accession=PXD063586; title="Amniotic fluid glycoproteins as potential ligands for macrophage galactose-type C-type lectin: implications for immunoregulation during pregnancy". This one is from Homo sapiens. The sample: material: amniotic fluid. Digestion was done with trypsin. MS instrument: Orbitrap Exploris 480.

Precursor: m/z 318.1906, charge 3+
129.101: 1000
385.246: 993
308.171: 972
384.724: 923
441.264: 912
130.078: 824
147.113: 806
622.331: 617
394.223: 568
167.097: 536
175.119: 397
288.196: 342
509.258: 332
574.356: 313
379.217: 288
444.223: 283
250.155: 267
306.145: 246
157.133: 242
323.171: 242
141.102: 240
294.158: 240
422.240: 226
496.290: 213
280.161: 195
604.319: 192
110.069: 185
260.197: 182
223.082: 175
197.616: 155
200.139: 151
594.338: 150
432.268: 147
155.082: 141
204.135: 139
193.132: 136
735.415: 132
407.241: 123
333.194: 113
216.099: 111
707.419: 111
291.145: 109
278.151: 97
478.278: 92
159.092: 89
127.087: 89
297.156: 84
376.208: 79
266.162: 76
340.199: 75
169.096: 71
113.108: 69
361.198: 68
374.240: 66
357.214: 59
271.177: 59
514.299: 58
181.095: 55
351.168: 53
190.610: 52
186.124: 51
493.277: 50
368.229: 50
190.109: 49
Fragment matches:
y1+ +K: 147.113
y2+ +I: 260.197
y3+ +N: 374.240
y5+ +VT: 574.356
y6++ +H(cam): 384.724
y7++ +L: 441.264
b3++ +ALH(cam): 190.109
b4+ +V: 478.278
y1-H2O+: 129.101
y3-NH3+: 357.214
y6-NH3++: 376.208
b3-H2O+: 361.198
a2+: 157.133
int(LH(cam)V): 407.241
Proposed sequence: ALH(cam)VTNIK
Probability: 90%
Modified residues: carbamidomethylation on H3; Calculated mass: 951.5502 Da; Mass error: -0.2 ppm; Matched intensity: 30%; Backbone bonds with an ion: 7 of 7; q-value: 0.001; Precursor neutral mass: 951.550 Da; Stretches of unproven order: none